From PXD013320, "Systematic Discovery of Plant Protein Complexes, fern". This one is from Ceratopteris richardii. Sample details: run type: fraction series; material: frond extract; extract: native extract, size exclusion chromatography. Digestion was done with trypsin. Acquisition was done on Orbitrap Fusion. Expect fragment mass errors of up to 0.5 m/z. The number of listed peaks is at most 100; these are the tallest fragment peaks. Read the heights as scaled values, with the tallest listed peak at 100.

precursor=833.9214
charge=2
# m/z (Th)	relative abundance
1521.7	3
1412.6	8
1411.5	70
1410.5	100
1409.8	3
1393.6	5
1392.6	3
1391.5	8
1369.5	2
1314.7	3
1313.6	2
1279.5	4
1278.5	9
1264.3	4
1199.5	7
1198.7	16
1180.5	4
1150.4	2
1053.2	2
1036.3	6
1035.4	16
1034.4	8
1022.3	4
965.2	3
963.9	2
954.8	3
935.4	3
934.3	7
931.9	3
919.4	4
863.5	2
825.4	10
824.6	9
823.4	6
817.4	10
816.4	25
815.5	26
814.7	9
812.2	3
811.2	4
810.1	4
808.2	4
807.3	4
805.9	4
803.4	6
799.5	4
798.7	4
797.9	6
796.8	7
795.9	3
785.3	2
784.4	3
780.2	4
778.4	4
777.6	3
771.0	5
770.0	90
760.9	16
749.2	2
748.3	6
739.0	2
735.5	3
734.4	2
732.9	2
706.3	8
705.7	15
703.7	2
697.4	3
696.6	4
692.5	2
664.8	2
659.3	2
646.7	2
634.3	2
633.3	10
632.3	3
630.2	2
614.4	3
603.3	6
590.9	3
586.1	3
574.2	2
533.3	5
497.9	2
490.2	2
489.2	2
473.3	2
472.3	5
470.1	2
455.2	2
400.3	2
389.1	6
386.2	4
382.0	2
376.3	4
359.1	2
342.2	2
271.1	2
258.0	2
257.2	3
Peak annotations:
- 389.1: y(3) +LEK
- 633.3: y(5) +MI
- 748.3: y(6) +D
- 934.3: y(8) +AD
- 1035.4: y(9) +T
- 1198.7: y(10) +Y
- 1313.6: y(11) +D
- 1410.5: y(12) +P
- 705.7: y(12)++
- 770.0: y(13)++ +K
- 257.2: b(2) +KK
- 632.3: b(5) +PDY
- 919.4: b(8) +TAD
- 1034.4: b(9) +D
- 1278.5: b(11) +MI
- 1180.5: y(10)-H2O
- 1393.6: y(12)-NH3
- 1521.7: y(13)-NH3
- 760.9: b(13)++ or y(13)-H2O++
- 824.6: parent-H2O++
- 634.3: y(5) iso1
- 749.2: y(6) iso1
- 935.4: y(8) iso1
- 1036.3: y(9) iso1
- 1199.5: y(10) iso1
- 1279.5: b(11) iso1
- 1411.5: y(12) iso1
Best match: KKPDYTADDMILEK [99%]
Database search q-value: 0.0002 | Observed mass: 1665.828 Da | Order not fixed by the main ion series: A7-D8, M10-I11, L12-K14